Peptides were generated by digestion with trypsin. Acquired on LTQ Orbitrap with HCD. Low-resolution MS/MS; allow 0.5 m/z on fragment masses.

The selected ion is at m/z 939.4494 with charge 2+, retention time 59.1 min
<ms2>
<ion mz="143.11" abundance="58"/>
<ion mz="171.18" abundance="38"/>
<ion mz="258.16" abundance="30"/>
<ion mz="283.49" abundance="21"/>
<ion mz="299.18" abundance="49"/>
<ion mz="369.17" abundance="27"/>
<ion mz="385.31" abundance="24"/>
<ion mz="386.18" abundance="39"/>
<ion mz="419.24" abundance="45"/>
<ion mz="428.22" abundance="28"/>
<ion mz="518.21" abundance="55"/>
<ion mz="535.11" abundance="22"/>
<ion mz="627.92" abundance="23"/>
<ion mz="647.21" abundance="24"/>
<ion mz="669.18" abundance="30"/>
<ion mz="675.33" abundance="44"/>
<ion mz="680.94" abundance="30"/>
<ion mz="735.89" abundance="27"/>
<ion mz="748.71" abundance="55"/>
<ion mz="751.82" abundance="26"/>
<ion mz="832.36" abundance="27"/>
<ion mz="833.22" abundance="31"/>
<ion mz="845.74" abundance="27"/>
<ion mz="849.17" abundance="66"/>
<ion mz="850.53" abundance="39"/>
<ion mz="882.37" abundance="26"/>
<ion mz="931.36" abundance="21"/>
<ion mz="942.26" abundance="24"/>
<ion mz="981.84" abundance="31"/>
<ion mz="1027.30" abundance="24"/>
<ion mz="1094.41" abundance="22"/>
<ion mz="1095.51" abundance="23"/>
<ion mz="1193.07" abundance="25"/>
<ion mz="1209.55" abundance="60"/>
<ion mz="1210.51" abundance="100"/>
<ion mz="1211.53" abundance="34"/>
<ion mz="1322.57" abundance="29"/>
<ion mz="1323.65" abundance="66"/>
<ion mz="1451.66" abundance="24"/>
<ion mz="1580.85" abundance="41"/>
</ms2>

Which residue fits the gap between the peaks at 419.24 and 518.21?
The gap is 98.97, which matches valine (V), residue mass 99.07.

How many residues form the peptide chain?
It contains 17 residues.

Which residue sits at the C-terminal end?
Lysine, i.e. K.

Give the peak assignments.
419.24 y4+, 518.21 y5+ +V, 647.21 y6+ +E, 849.17 y8+ +TT, 1094.41 y10+ +NM, 1209.55 y11+ +D, 1322.57 y12+ +I, 171.18 b2+ +AV, 299.18 b3+ +Q, 428.22 b4+ +E, 669.18 b6+ +QI, 832.36 y8-NH3+, 143.11 a2+, 931.36 parent-NH3++

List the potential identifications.
AVQEQIDNMTTEVSANK - 99%